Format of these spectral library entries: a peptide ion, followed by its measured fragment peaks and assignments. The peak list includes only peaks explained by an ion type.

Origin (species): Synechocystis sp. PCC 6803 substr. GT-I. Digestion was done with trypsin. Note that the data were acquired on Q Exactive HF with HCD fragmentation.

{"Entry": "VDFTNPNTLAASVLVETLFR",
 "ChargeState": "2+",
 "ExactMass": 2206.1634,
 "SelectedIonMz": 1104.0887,
 "peaks": [[445.208,19,"b4-H2O"],[577.262,13,"b5"],[665.361,16,"y5"],[764.431,14,"y6"],[807.453,7,"y15-NH3++"],[877.517,24,"y7"],[976.581,15,"y8"],[1063.614,33,"y9"],[1134.649,41,"y10"],[1205.690,74,"y11"],[1318.773,32,"y12"],[1419.819,27,"y13"],[1533.859,13,"y14"],[1630.921,100,"y15"],[1744.958,11,"y16"]]}
ID confidence: secure

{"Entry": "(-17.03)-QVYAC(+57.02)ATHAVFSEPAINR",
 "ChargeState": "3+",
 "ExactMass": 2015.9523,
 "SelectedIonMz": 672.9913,
 "peaks": [[175.119,8,"y1"],[183.113,6,"a2"],[207.113,6,"YA-CO internal"],[235.108,6,"YA internal"],[285.672,29,"y5++"],[374.171,22,"b3"],[402.246,6,"y3"],[445.207,11,"b4"],[473.283,10,"y4"],[570.336,100,"y5"],[699.378,9,"y6"],[786.411,24,"y7"],[786.883,12,"y14++"],[822.402,11,"y15++"],[914.382,9,"b8"],[933.479,30,"y8"],[985.420,30,"b9"],[1032.548,9,"y9"],[1103.586,8,"y10"],[1231.548,6,"b11"],[1300.579,6,"b12-H2O"]]}
ID confidence: secure

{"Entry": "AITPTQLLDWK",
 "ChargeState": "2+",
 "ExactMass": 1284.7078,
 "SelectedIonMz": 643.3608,
 "peaks": [[129.102,6,"y1-H2O"],[147.113,13,"y1"],[157.134,100,"a2"],[159.092,7,"Imm-W"],[171.113,14,"TP-CO internal"],[185.129,94,"b2"],[199.108,12,"TP internal"],[215.140,6,"IT internal"],[286.176,23,"b3"],[327.167,8,"PTQ internal"],[333.192,55,"y2"],[440.250,12,"PTQL internal"],[448.219,15,"y3"],[500.777,36,"y8++"],[542.296,8,"y9-H2O++"],[551.301,17,"y9++"],[553.336,6,"PTQLL internal"],[561.304,12,"y4"],[668.362,23,"PTQLLD internal"],[674.388,13,"y5"],[802.448,11,"y6"],[903.494,24,"y7"],[1000.547,68,"y8"],[1101.595,28,"y9"]]}
ID confidence: secure